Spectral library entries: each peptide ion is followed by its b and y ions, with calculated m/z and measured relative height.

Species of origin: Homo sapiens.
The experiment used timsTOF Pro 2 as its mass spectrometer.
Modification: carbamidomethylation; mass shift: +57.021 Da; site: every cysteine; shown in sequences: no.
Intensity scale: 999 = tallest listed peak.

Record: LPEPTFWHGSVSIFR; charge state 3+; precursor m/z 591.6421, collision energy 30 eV
322.1874 290 y2
435.2714 686 y3
451.7458 837 y8^2
522.3035 497 y4
618.3196 681 y10^2
621.3719 530 y5
668.8435 742 y11^2
708.4039 128 y6
717.3699 452 y12^2
765.4254 363 y7
781.8912 519 y13^2
830.4175 999 y14^2
902.4843 262 y8
1088.5636 312 y9
1235.6320 435 y10

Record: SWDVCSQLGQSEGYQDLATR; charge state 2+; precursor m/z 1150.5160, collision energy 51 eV
274.1186 304 b2
347.2037 999 y3
389.1456 354 b3
460.2878 924 y4
488.2140 689 b4
575.3148 341 y5
648.2446 608 b5
703.3734 919 y6
735.2767 416 b6
863.3352 776 b7
923.4581 56 y8
976.4193 428 b8
1033.4408 285 b9
1052.5007 478 y9
1139.5327 279 y10
1161.4994 589 b10
1267.5913 422 y11
1324.6128 62 y12
1377.5740 261 b12

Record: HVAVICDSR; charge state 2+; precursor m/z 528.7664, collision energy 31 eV
377.1779 688 y3
407.2401 888 b4
650.2927 999 y5
749.3610 488 y6
795.3818 511 b7
820.3982 644 y7
919.4666 644 y8

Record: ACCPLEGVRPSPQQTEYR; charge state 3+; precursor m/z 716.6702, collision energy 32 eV
392.1057 999 b3
709.3628 555 y12^2
731.2851 466 b6
773.8840 544 y13^2
824.3897 638 y6
830.4261 594 y14^2
878.9525 794 y15^2
958.9678 422 y16^2

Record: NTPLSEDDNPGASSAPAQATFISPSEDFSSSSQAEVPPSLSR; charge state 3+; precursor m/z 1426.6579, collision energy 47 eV
656.3726 765 y6
755.4410 639 y7
872.3632 702 b8
986.4061 585 b9
1047.4847 999 y20^2
1177.5609 81 y22^2
1211.5175 324 b12
1298.5496 315 b13
1490.7122 441 y29^2

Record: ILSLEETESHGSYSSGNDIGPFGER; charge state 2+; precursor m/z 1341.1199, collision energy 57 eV
508.2514 333 y4
662.3256 999 y6
685.3767 397 b6
775.4097 248 y7
1283.6113 858 b12

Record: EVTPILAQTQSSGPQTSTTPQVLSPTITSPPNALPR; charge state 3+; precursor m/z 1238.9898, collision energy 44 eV
272.1717 473 y2
330.1660 999 b3
385.2558 601 y3
540.3028 631 b5
632.3564 759 y12^2
653.3868 541 b6
667.3886 804 y6
675.8724 481 y13^2
724.4240 654 b7
732.4145 894 y14^2
764.4413 421 y7
851.4734 503 y8
852.4825 481 b8
894.5043 961 y17^2
945.0282 668 y18^2
952.5211 458 y9
953.5302 834 b9
1065.6051 608 y10
1081.5887 586 b10
1166.6528 736 y11
1168.6208 406 b11
1255.6528 158 b12
1263.7056 503 y12
1350.7375 759 y13
1409.7271 180 b14